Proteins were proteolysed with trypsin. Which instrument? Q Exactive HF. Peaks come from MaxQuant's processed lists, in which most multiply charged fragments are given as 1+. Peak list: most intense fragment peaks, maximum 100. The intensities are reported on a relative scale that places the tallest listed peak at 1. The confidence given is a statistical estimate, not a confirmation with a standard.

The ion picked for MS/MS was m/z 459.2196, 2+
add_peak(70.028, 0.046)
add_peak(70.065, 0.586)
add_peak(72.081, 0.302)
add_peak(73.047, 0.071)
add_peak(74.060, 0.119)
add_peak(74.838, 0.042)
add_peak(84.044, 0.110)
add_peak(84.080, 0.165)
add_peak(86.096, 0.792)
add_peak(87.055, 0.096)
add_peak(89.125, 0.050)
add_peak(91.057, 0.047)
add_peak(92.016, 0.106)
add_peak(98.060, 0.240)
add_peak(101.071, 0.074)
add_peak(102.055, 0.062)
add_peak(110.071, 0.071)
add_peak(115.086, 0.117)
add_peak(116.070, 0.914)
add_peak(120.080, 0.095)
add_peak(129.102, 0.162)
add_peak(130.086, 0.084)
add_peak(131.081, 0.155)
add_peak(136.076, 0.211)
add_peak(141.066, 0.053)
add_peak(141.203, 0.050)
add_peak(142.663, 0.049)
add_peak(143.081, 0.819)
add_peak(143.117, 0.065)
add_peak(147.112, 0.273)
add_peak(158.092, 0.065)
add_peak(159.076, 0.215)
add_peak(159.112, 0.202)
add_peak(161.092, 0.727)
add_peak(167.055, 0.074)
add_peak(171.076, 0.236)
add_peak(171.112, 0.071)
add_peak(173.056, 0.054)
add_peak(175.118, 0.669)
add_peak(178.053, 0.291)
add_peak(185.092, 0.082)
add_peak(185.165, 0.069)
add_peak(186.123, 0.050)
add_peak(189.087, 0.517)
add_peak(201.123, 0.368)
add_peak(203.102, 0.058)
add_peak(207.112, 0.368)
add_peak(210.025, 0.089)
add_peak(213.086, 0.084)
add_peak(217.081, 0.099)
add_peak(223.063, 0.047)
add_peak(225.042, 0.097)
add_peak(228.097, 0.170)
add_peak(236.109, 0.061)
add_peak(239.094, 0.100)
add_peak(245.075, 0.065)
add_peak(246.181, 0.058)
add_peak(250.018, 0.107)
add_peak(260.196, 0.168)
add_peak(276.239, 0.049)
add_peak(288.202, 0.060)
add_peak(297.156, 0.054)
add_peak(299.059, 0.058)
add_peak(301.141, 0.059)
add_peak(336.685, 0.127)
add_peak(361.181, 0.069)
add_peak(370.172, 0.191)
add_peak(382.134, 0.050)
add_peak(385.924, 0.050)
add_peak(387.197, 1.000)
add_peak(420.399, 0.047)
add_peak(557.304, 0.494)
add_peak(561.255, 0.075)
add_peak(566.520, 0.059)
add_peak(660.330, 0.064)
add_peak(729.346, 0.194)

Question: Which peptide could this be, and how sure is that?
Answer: STGDGIPDR (0.95)

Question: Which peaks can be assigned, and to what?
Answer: 70.07: P immonium, 74.06: T immonium, 86.10: L/I immonium, 131.08: int TG-28, 141.07: int TG-18, 143.12: int GI-28, 158.09: y1-17, 159.08: int TG, 161.09: a2, 171.08: b2-18, 171.11: int GI, 173.06: int GD, 175.12: y1, 185.09: int PD-28, 189.09: b2, 213.09: int PD, 228.10: b3-18, 370.17: y3-17, 387.20: y3, 557.30: y5, 729.35: y7

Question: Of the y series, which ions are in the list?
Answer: y1, y3, y5 and y7.

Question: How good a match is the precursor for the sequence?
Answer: The deviation from the calculated m/z of 459.2198 is -0.4 ppm.